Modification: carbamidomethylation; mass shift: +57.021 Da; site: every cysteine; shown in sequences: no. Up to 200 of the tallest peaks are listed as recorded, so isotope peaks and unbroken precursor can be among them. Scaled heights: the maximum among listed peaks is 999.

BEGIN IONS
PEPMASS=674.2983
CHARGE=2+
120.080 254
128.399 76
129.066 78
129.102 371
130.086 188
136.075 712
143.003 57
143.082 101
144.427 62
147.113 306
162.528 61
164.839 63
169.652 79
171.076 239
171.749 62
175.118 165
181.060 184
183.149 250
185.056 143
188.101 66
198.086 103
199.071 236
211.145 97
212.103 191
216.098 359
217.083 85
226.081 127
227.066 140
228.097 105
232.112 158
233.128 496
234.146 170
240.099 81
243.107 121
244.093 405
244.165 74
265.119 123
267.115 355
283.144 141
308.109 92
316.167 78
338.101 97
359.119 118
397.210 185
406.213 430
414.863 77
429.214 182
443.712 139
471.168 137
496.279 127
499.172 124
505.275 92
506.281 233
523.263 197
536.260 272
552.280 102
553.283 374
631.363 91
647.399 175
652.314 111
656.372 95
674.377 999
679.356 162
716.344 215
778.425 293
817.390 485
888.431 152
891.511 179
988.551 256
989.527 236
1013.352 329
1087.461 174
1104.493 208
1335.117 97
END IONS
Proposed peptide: NEDTATYFCVK
Reliability: high, 99%
Backbone bonds with an ion: 8 of 10
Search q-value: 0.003
Neutral mass: 1346.582 Da
Order not fixed by the main ion series: N1-E2, C9-V10
What each peak is:
| m/z | ion |
|---|---|
| 147.113 | y1 |
| 406.213 | y3 |
| 553.283 | y4 |
| 716.344 | y5 |
| 817.390 | y6 |
| 888.431 | y7 |
| 1104.493 | y9 |
| 244.093 | b2 |
| 359.119 | b3 |
| 129.102 | y1-H2O |
| 130.086 | y1-NH3 |
| 226.081 | b2-H2O |
| 227.066 | b2-NH3 |
| 216.098 | a2 |
| 471.168 | YFC internal |
| 120.080 | imm. F |
| 136.075 | imm. Y |

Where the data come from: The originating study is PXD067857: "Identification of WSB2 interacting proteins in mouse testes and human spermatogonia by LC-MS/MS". Organisms in this study: Homo sapiens and Mus musculus. Sample conditions: material: testis lysate; treatment: control IgG pull-down. For digestion, trypsin was used. Mass spectrometer: Orbitrap Fusion Lumos. Fragment m/z values are singly charged equivalents where a charge could be assigned, and as recorded otherwise.